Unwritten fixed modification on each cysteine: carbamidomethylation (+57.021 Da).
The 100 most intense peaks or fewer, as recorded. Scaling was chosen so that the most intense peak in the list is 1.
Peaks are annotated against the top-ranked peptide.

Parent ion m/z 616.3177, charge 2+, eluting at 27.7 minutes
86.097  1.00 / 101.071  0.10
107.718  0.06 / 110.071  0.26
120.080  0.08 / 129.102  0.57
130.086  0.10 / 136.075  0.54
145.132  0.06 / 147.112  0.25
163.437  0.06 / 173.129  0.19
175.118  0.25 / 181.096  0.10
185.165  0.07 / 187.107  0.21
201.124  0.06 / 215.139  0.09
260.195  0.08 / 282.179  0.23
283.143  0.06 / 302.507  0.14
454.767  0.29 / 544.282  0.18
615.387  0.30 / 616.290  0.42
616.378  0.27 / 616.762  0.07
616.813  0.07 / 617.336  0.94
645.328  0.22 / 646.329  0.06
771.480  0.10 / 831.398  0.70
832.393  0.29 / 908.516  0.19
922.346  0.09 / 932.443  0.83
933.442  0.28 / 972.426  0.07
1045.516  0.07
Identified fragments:
86.097 → imm L/I
173.129 → internal SI-CO
175.118 → y1
187.107 → b2
201.124 → internal SI
215.139 → internal IT
282.179 → b3-H2O
544.282 → y5
645.328 → y6
646.329 → y6 M+1
831.398 → y8
932.443 → y9
933.442 → y9 M+1
1045.516 → y10
Suggested sequence: VSITGETSNAPR [near certain, 99%]
Modifications: none
Chemical formula: C50H86N16O20
Calculated monoisotopic mass: 1230.6204 Da
Error: +0.3 ppm
Explained intensity: 44%
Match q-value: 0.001
Measured neutral mass: 1230.621 Da
Stretches of unproven order: V1-S2, G5-E6, S8-P11

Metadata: The specimen is from Nasonia vitripennis. The digesting enzyme was trypsin. For these measurements the instrument was Q Exactive HF.